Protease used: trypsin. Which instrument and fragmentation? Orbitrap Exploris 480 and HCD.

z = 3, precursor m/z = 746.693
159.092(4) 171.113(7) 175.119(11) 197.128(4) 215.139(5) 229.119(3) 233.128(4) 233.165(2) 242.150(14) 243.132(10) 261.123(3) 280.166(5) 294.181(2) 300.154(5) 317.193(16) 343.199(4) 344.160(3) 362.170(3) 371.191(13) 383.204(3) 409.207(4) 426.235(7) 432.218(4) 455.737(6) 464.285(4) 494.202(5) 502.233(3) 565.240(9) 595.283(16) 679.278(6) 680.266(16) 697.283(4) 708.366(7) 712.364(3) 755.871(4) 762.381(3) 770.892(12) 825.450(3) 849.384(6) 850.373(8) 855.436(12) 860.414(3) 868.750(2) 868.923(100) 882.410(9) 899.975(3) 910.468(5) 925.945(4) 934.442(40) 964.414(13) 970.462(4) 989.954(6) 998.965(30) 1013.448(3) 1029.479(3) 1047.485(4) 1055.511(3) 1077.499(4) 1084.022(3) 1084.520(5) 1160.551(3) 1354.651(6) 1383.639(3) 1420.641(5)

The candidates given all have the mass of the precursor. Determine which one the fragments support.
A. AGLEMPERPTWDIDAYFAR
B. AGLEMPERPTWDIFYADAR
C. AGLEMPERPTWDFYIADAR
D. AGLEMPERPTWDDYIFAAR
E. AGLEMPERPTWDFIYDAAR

Candidate E.

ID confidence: confident, 99%
Interpreted peaks: y_14²⁺ = 868.923, y_15²⁺ = 934.442, y_16²⁺ = 998.965, y_3 = 317.193, y_5 = 595.283, b_3 = 242.150, b_4 = 371.191, y_7 = 855.436, y_1 = 175.119, internal LE = 243.132, y_6 = 708.366, internal GL = 171.113, y_16-H2O²⁺ = 989.954, y_11 = 1354.651, internal LE-CO = 215.139, internal GLE = 300.154, y_18²⁺ isotope = 1084.520, W immonium = 159.092, y_4 = 432.218, y_8 = 970.462, a_4 = 343.199, y_12²⁺ = 755.871, b_5 = 502.233, y_14-NH3²⁺ = 860.414, b_12 = 1383.639, y_18²⁺ = 1084.022, y_17²⁺ = 1055.511, internal PER = 383.204